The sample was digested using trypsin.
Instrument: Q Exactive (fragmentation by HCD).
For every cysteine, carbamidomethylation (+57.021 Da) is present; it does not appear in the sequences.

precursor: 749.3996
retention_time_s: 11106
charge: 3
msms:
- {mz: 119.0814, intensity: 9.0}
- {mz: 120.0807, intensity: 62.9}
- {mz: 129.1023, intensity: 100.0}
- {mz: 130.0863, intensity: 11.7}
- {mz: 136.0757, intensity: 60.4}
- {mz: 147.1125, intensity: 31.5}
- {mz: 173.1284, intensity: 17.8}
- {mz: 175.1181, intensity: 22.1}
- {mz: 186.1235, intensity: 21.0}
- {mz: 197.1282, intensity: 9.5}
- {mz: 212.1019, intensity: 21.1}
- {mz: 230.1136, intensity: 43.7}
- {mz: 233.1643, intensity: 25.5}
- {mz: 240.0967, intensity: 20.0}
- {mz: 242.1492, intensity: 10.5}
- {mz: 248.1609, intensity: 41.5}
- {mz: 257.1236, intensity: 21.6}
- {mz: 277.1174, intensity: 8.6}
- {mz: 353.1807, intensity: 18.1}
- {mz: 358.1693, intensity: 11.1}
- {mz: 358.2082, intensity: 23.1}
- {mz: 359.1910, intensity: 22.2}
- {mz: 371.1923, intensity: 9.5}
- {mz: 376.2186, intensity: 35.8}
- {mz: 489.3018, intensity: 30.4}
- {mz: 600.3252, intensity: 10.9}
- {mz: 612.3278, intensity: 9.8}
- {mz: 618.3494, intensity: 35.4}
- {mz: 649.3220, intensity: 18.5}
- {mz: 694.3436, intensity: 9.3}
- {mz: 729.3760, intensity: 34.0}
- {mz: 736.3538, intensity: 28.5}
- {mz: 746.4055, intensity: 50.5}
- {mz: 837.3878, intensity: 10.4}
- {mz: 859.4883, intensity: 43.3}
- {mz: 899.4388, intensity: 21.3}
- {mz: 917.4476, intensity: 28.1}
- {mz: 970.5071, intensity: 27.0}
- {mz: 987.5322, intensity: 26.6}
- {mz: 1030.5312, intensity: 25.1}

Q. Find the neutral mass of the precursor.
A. 2245.177 Da, the result of (m/z minus 1.00728) times 3.

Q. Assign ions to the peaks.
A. 147.1125 -> y_1 +K, 248.1609 -> y_2 +T, 376.2186 -> y_3 +Q, 489.3018 -> y_4 +I, 618.3494 -> y_5 +E, 746.4055 -> y_6 +Q, 859.4883 -> y_7 +I, 987.5322 -> y_8 +Q, 600.3252 -> b_6, 729.3760 -> b_7 +E, 917.4476 -> b_9 +ST, 1030.5312 -> b_10 +I, 694.3436 -> b_13++ +TQQ, 129.1023 -> y_1-H2O, 130.0863 -> y_1-NH3, 358.2082 -> y_3-H2O, 359.1910 -> y_3-NH3, 970.5071 -> y_8-NH3, 899.4388 -> b_9-H2O, 212.1019 -> internal TQ-H2O, 230.1136 -> internal TQ, 242.1492 -> internal QI, 257.1236 -> internal QQ, 353.1807 -> internal IQE-H2O, 358.1693 -> internal TQQ, 371.1923 -> internal IQE

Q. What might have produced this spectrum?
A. LGTEKAESTITQQIQEIQTK (prob. 99%)

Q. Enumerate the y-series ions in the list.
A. y1, y2, y3, y4, y5, y6, y7 and y8.

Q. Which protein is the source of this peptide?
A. Dolichyl-diphosphooligosaccharide--protein glycosyltransferase subunit 1 (TRIADDRAFT_56383, B3RXZ4, Trichoplax adhaerens), residues 469 to 488.